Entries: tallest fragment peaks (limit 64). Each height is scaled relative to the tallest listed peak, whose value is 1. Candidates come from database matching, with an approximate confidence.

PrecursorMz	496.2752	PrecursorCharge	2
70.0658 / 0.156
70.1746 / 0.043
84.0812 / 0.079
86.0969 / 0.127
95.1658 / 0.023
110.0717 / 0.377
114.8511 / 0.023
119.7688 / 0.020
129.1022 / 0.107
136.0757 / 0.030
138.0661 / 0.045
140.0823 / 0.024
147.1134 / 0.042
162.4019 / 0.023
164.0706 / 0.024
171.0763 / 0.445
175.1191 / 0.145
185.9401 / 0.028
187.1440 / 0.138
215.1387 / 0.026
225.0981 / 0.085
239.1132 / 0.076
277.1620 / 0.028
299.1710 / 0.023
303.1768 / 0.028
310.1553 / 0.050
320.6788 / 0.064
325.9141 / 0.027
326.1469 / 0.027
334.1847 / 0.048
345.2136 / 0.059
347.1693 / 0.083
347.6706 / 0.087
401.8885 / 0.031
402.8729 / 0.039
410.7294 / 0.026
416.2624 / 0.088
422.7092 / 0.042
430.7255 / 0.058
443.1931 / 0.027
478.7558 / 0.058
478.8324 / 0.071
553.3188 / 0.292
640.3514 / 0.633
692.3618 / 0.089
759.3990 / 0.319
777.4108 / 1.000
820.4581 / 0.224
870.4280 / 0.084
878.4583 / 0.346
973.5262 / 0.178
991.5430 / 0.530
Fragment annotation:
y1 +R	175.1191
y2 +Q	303.1768
y3 +L	416.2624
y4 +H	553.3188
y4 2+	277.1620
y5 +S	640.3514
y5 2+	320.6788
y6 +H	777.4108
y7 +T	878.4583
b2 +LT	215.1387
y6-H2O	759.3990
y7-H2O 2+	430.7255
b3-H2O	334.1847
a2	187.1440
parent	991.5430
internal-HS	225.0981
internal-TH	239.1132
internal-THS	326.1469
immonium L/I	86.0969
immonium H	110.0717
Proposed peptide: LTHSHLQR - secure
Modified residues: none | Elemental formula: C42H70N16O12 | Precursor mass error: -0.1 ppm | Backbone bonds with an ion: 7 of 7 | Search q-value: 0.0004 | Observed mass: 990.536 Da

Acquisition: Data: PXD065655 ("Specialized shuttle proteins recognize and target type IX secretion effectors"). This one is from Flavobacterium johnsoniae. The sample: strain: CJ1827 (streptomycin-resistant derivative of ATCC 17061); material: cell lysate; medium: Casitone Yeast Extract (CYE); extract: anti-GFP co-immunoprecipitation after DSSO cross-linking. Proteolysis was carried out with trypsin. What were the spectra measured on? Q Exactive Plus. Peaks come from MaxQuant's processed lists, in which most multiply charged fragments are given as 1+.